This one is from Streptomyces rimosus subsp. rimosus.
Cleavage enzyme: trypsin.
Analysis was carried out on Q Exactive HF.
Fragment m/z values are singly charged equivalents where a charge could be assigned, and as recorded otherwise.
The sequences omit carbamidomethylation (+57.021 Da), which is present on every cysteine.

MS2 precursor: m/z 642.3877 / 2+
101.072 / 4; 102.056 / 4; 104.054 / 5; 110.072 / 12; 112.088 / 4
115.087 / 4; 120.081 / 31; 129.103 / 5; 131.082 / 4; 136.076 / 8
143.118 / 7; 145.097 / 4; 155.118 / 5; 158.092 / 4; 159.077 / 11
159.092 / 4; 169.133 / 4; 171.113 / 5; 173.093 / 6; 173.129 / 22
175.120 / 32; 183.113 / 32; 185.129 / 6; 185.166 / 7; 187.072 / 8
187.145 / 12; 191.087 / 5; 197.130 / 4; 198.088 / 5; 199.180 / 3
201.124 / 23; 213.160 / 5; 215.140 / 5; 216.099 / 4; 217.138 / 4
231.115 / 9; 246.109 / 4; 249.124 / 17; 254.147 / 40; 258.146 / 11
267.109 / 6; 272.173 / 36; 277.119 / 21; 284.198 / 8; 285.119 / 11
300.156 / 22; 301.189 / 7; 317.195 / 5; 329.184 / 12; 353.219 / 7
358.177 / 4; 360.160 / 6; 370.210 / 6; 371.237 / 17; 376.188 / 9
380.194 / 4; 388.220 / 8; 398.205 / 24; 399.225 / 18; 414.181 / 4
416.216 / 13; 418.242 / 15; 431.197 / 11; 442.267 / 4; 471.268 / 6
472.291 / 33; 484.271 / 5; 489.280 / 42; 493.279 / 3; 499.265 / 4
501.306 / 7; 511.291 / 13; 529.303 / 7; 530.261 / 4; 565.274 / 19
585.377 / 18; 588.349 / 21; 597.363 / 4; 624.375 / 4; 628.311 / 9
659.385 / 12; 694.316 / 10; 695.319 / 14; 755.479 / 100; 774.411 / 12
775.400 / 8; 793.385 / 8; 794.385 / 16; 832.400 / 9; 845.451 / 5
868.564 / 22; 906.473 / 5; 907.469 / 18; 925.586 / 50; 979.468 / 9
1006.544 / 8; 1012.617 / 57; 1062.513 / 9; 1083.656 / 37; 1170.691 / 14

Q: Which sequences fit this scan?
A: LSASGLLGITVPR
Confidence: near certain, 99%

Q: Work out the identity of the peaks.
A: immonium R-NH3 (112.088), internal-SA-CO (131.082), internal-GL-CO (143.118), y1-NH3 (158.092), internal-SA (159.077), internal-VP-CO (169.133), internal-GL (171.113), a2 (173.129), y1 (175.120), b2-H2O (183.113), internal-IT-CO (187.145), internal-VP (197.130), internal-ASG-H2O (198.088), b2 (201.124), internal-IT (215.140), internal-ASG (216.099), internal-SAS (246.109), internal-SGL (258.146), y2 (272.173), internal-GLL (284.198), internal-ASGL (329.184), y3 (371.237), a5 (388.220), b5-H2O (398.205), b5 (416.216), y4 (472.291), a6 (501.306), b6-H2O (511.291), b6 (529.303), y5 (585.377), b7-H2O (624.375), y7 (755.479), y8 (868.564), y9 (925.586), b11 (1012.617), y11 (1083.656), y12 (1170.691)

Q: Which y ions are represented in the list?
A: y1, y2, y3, y4, y5, y7, y8, y9, y11 and y12.

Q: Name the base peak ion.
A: The ion y7 accounts for m/z 755.479: the last 7 residues (LGITVPR), charge 1+.

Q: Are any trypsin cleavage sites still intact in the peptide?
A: None present.

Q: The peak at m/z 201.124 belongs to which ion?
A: That's b2 at m/z 201.124, in other words the first 2 residues (LS), charge 1+.